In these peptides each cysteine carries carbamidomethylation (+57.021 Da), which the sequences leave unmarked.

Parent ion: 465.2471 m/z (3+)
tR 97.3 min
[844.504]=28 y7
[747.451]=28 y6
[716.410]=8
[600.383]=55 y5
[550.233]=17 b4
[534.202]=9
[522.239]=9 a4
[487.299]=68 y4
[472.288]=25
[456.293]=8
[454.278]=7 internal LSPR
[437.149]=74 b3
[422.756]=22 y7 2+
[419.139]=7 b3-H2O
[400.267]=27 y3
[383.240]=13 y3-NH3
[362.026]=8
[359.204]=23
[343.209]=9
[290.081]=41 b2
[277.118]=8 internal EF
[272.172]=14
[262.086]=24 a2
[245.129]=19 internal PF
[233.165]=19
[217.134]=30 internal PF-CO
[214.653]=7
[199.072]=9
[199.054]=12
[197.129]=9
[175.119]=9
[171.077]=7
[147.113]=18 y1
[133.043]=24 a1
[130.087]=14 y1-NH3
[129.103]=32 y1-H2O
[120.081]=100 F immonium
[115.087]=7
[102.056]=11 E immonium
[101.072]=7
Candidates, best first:
1. CEFLPFLSPRK (99%)
Mods: only the fixed ones; Bonds covered: 8 of 10; Protein match: Dihydropyrimidine dehydrogenase [NADP(+)] (Dpyd, Q8CHR6); Precursor neutral mass: 1392.719 Da

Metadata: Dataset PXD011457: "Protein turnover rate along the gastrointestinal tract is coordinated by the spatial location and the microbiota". organism=Mus musculus. Sample details: fraction: SAX fraction pH 11. Protein digestion was performed with trypsin. Ions fragmented via HCD.